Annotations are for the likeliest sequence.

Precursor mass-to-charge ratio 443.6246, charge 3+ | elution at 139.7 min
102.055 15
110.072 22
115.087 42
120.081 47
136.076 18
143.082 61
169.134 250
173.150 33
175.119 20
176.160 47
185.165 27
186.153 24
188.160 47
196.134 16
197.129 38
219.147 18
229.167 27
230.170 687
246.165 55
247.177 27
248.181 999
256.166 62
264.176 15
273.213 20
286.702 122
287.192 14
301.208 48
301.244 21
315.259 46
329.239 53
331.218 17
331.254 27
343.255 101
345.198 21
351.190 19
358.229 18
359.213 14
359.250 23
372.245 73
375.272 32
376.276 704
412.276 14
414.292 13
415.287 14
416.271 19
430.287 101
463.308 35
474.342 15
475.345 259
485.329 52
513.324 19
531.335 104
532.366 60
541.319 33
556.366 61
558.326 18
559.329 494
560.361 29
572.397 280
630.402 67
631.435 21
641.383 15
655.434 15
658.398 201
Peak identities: 376.28 y1, 475.35 y2, 572.40 y3, 286.70 y3++, 343.26 b1, 430.29 b2, 559.33 b3, 658.40 b4, 359.25 y1-NH3, 412.28 b2-H2O, 541.32 b3-H2O, 315.26 a1, 531.34 a3, 630.40 a4, 169.13 internal-VP-CO, 197.13 internal-VP, 102.06 imm. E, 230.17 tag ion
Top hit: (+229.16)-LSEVVPVK(+229.16)
P(correct): 99%
Chemical formula: C56[13C]8H111N11[15N]2O16
Theoretical neutral mass: 1327.8481 Da
Error: +2.9 ppm
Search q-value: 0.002
Measured neutral mass: 1327.852 Da
Stretches of unproven order: none

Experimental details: Proteins were cut into peptides with trypsin. The instrument was Q Exactive HF, and the fragmentation method was HCD.